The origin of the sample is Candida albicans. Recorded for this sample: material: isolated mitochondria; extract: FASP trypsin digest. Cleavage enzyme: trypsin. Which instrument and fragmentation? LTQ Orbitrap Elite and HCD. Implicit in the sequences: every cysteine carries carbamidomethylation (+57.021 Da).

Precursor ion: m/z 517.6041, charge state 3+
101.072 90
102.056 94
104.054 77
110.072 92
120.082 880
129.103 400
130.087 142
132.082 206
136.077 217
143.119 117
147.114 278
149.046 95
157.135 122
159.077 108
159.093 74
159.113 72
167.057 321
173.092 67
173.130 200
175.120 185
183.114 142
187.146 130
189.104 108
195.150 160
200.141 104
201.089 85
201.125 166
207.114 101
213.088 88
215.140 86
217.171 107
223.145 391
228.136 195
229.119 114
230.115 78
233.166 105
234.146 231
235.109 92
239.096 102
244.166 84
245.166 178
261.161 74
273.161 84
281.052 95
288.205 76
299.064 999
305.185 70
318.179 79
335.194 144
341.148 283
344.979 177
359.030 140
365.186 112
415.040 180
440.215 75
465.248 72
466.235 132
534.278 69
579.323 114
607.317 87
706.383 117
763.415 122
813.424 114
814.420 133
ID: LNPDQVASFLMTSK (almost certain, 99%)
Chemical formula: C68H111N17O22S
Backbone bonds with an ion: 8 of 13
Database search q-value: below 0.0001
Stretches of unproven order: L1-N2, P3-D4, Q5-A7, S8-F9
Peak labels: 120.082 imm F, 129.103 y1-H2O, 341.148 int(PDQ), 147.114 y1, 234.146 y2, 228.136 b2, 335.194 y3, 130.087 y1-NH3, 466.235 y4, 579.323 y5, 813.424 y7, 200.141 a2, 101.072 imm Q, 104.054 imm M, 440.215 b4